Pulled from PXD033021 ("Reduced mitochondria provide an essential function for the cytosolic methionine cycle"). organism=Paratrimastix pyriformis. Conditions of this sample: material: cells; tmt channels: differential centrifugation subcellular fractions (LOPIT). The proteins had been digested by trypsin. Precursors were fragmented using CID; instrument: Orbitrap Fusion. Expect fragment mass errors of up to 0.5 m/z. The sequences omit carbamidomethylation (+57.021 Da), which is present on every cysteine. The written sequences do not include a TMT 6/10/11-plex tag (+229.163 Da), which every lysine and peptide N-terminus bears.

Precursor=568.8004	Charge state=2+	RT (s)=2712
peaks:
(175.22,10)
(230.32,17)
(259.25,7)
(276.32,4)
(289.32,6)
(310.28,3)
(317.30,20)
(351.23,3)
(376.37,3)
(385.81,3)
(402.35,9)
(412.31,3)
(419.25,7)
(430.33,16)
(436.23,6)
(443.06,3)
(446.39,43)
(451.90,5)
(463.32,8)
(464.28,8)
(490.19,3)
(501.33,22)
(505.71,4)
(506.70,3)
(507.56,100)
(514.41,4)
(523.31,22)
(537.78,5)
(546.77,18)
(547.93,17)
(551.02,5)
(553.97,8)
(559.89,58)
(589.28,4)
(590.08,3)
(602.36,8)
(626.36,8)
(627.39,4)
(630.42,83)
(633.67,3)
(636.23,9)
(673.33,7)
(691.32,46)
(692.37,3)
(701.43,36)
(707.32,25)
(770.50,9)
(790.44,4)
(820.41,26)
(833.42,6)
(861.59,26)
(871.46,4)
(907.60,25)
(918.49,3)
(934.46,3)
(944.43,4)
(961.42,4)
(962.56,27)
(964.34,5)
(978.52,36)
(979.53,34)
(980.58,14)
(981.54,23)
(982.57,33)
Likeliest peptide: SIAEACTR
Confidence: 99%
Modifications: only the fixed ones
Theoretical neutral mass: 1135.5858 Da
Precursor mass error: +0.4 ppm
Bond coverage: 7 of 7
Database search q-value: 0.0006
Measured neutral mass: 1135.586 Da
Specificity: one end was not made by the enzyme
What each peak is: 175.22 y1, 259.25 y2-NH3, 276.32 y2, 289.32 a1, 317.30 b1, 402.35 a2, 412.31 b2-H2O, 419.25 y3-NH3, 430.33 b2, 436.23 y3, 490.19 y4-NH3, 501.33 b3, 559.89 parent-H2O 2+, 630.42 b4, 636.23 y5, 701.43 b5, 707.32 y6, 820.41 y7, 861.59 b6, 944.43 b7-H2O, 962.56 b7